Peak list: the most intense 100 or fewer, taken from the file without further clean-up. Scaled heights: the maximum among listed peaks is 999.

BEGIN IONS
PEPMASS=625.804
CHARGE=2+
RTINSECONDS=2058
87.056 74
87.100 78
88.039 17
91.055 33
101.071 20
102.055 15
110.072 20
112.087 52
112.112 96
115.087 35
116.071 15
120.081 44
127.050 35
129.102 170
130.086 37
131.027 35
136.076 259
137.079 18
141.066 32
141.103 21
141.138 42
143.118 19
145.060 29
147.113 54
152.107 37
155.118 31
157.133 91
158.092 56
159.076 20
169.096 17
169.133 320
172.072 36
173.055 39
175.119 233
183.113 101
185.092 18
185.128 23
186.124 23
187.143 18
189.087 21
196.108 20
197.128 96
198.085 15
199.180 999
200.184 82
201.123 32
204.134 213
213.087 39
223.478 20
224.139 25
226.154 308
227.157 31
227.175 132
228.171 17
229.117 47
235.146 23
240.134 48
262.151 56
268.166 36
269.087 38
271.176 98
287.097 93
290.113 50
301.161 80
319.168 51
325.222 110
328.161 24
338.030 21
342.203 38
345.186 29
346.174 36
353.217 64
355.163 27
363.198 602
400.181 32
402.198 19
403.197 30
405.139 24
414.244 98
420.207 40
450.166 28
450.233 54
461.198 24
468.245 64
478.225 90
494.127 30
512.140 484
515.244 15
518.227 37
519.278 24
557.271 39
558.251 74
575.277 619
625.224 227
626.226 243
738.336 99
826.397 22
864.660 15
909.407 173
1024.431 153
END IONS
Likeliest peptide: LLDGNYPDTSR
Confidence: very strong
Calculated monoisotopic mass: 1249.5939 Da
Explained intensity: 50%
Cleavages seen: 8 of 10
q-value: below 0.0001
Source protein: Beta sliding clamp (dnaN, A0A0B6AHH8)
Residues: 244-254
Order taken from the database: G4-N5
Assigned peaks:
y1 175.12
y2 262.15
y3 363.20
y4 478.23
y5 575.28
y6 738.34
y8 909.41
y9 1024.43
b2 227.18
b3 342.20
y1-NH3 158.09
y3-H2O 345.19
y3-NH3 346.17
y4-NH3 461.20
y5-H2O 557.27
y5-NH3 558.25
a2 199.18
internal-DG-CO 145.06
internal-GN 172.07
internal-DG 173.06
internal-PD-CO 185.09
internal-TS 189.09
internal-LD-CO 201.12
internal-PD 213.09
internal-LD 229.12
internal-DGN 287.10
internal-LDGN 400.18
N immonium 87.06
D immonium 88.04
R-NH3 immonium 112.09
Y immonium 136.08
Y immonium iso1 137.08
a2 iso1 200.18

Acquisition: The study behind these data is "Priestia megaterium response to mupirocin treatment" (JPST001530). Species: Priestia megaterium NBRC 15308 = ATCC 14581. Sample details: strain: NBRC 15308 (ATCC 14581). Protein cleavage by trypsin. Source instrument: Q Exactive.